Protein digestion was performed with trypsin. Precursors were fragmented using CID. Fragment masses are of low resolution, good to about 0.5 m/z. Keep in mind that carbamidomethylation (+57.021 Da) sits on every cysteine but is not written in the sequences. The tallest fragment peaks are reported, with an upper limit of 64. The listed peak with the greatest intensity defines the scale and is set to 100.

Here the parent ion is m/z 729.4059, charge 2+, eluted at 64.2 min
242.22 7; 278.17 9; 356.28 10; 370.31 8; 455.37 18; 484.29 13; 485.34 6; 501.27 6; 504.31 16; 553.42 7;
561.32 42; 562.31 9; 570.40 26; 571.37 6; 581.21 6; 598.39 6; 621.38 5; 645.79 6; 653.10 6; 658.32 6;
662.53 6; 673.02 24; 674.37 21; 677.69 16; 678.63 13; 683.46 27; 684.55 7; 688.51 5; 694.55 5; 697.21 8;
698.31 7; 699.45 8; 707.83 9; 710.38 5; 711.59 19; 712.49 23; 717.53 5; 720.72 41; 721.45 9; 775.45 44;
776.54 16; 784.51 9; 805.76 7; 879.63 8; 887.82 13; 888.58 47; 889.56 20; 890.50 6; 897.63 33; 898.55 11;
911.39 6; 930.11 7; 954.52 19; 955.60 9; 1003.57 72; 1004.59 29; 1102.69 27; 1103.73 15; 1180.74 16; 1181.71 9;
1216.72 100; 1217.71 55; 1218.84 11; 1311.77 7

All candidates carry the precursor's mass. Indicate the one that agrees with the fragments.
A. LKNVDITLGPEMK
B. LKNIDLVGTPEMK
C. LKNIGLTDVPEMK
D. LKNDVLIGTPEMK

Candidate A, LKNVDITLGPEMK. b and y ions matched to peaks: 20 for A, 12 for B, 11 for C and 15 for D.

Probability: 0.99
Identified fragments: 242.22 -> b2; 278.17 -> y2; 356.28 -> b3; 455.37 -> b4; 504.31 -> y4; 553.42 -> b5-NH3; 561.32 -> y5; 562.31 -> y5 isotope; 570.40 -> b5; 571.37 -> b5 isotope; 673.02 -> y12^2; 674.37 -> y6; 683.46 -> b6; 684.55 -> b6 isotope; 720.72 -> parent-H2O^2; 775.45 -> y7; 776.54 -> y7 isotope; 784.51 -> b7; 879.63 -> b8-H2O; 888.58 -> y8; 889.56 -> y8 isotope; 897.63 -> b8; 898.55 -> b8 isotope; 954.52 -> b9; 955.60 -> b9 isotope; 1003.57 -> y9; 1004.59 -> y9 isotope; 1102.69 -> y10; 1103.73 -> y10 isotope; 1180.74 -> b11; 1181.71 -> b11 isotope; 1216.72 -> y11; 1217.71 -> y11 isotope; 1311.77 -> b12